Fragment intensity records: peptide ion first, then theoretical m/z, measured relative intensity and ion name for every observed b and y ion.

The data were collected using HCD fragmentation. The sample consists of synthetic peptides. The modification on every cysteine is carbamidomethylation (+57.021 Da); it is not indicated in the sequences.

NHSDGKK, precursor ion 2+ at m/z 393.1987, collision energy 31
(147.113,76)(y1) (252.109,100)(b2) (332.229,31)(y3) (336.177,45)(y6(2+)) (339.141,11)(b3)
(447.256,10)(y4) (454.168,17)(b4) (511.190,8)(b5) (534.288,71)(y5) (639.284,8)(b6)
(671.347,5)(y6)

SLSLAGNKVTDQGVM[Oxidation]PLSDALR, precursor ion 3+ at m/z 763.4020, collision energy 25
(175.119,9)(y1) (201.123,18)(b2) (288.155,13)(b3) (288.203,11)(y2) (359.240,5)(y3)
(386.222,20)(y7(2+)) (401.239,5)(b4) (459.739,33)(y8(2+)) (472.277,4)(b5) (474.267,3)(y4)
(486.280,2)(b10(2+)) (509.273,3)(y9(2+)) (537.784,2)(y10(2+)) (561.299,12)(y5) (601.814,6)(y11(2+))
(607.822,5)(b12(2+)) (636.333,22)(b13(2+)) (659.327,3)(y12(2+)) (674.383,6)(y6) (685.867,10)(b14(2+))
(709.851,3)(y13(2+)) (759.385,9)(y14(2+)) (771.436,100)(y7) (870.504,5)(b9) (908.965,21)(y17(2+))
(918.471,39)(y8) (944.483,15)(y18(2+)) (1001.025,5)(y19(2+)) (1044.541,17)(y20(2+)) (1074.561,5)(y10)
(1086.579,5)(b11) (1214.638,3)(b12) (1271.659,4)(b13) (1370.727,7)(b14)

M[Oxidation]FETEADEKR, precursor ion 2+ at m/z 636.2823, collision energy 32
(175.119,20)(y1) (295.111,44)(b2) (303.214,24)(y2) (309.664,1)(y5(2+)) (374.185,1)(y6(2+))
(424.154,40)(b3) (424.709,5)(y7(2+)) (432.257,21)(y3) (489.230,6)(y8(2+)) (525.201,5)(b4)
(547.283,16)(y4) (562.765,8)(y9(2+)) (618.321,42)(y5) (654.244,2)(b5) (725.281,1)(b6)
(747.363,37)(y6) (840.308,2)(b7) (848.411,100)(y7) (969.351,1)(b8) (977.453,81)(y8)
(1124.522,16)(y9)

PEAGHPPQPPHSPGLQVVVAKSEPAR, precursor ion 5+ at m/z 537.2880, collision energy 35
(172.108,3)(y3(2+)) (175.119,36)(y1) (227.103,23)(b2) (246.614,4)(b5(2+)) (295.140,5)(b6(2+))
(298.140,11)(b3) (343.209,43)(y3) (344.193,14)(y6(2+)) (355.161,5)(b4) (379.711,12)(y7(2+))
(382.521,16)(b11(3+)) (407.696,35)(b8(2+)) (411.532,14)(b12(3+)) (429.246,20)(y8(2+)) (456.222,30)(b9(2+))
(462.890,15)(b14(3+)) (472.251,15)(y4) (478.780,12)(y9(2+)) (484.284,32)(y14(3+)) (492.220,49)(b5)
(500.585,13)(b15(3+)) (504.749,11)(b10(2+)) (513.295,5)(y15(3+)) (528.314,11)(y10(2+)) (543.271,33)(b16(3+))
(559.283,100)(y5) (573.278,16)(b11(2+)) (576.294,5)(b17(3+)) (589.273,9)(b6) (592.343,12)(y11(2+))
(609.316,12)(b18(3+)) (616.794,9)(b12(2+)) (623.683,11)(y18(3+)) (642.339,5)(b19(3+)) (648.885,6)(y12(2+))
(677.396,14)(y13(2+)) (687.378,44)(y6) (725.922,32)(y14(2+)) (731.071,9)(y21(3+)) (750.373,19)(b15(2+))
(758.416,57)(y7) (769.438,6)(y15(2+)) (814.384,41)(b8) (814.402,41)(b16(2+)) (857.484,40)(y8)
(863.937,10)(b17(2+)) (913.471,7)(b18(2+)) (956.552,20)(y9) (1055.621,14)(y10) (1183.679,4)(y11)

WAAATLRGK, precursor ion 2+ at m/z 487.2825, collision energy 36
(147.113,1)(y1) (204.134,3)(y2) (258.124,33)(b2) (287.687,2)(y5(2+)) (323.206,2)(y6(2+))
(329.161,12)(b3) (358.724,3)(y7(2+)) (360.235,4)(y3) (394.243,2)(y8(2+)) (400.198,1)(b4)
(473.319,8)(y4) (574.367,24)(y5) (645.404,37)(y6) (716.441,100)(y7) (787.478,62)(y8)
(827.452,1)(b8)

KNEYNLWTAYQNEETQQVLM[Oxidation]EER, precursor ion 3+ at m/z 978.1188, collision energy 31
(175.119,41)(y1) (304.162,37)(y2) (433.204,36)(y3) (580.240,61)(y4) (693.324,100)(y5)
(792.392,61)(y6) (827.878,12)(b13(2+)) (920.451,62)(y7) (942.426,13)(y15(2+)) (1048.509,39)(y8)
(1049.505,53)(b8) (1120.516,45)(b18(2+)) (1120.542,45)(b9) (1149.557,52)(y9) (1278.599,33)(y10)
(1283.605,24)(b10) (1407.642,17)(y11) (1411.664,12)(b11) (1521.685,23)(y12)